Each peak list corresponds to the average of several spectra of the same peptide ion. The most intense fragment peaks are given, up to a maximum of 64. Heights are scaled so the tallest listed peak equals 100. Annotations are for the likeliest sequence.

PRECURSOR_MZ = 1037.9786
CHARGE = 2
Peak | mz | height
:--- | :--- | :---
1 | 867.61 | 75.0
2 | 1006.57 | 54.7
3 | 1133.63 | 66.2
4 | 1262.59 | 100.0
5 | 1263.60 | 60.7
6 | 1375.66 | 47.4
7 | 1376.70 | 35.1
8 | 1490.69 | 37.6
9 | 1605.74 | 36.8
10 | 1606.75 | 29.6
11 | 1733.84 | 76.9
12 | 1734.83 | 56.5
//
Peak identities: 1133.63 is y9; 1262.59 is y10 +E; 1375.66 is y11 +I; 1490.69 is y12 +D; 1605.74 is y13 +D; 1733.84 is y15 +GA; 867.61 is y15++; 1263.60 is y10 isotope; 1376.70 is y11 isotope; 1606.75 is y13 isotope; 1734.83 is y15 isotope
Sequence: NNIGADDIEQMYLNAHEK
ID confidence: 0.90
Modifications: none
Formula: C87H135N25O32S
Explained intensity: 92%
Bonds covered: 6 of 17
Residues the ladder does not order: N1-I3, G4-A5, Q10-K18

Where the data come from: The sample originates from Plasmodium falciparum. Dissociation method: CID. MS2 resolution: low (0.5 m/z tolerance).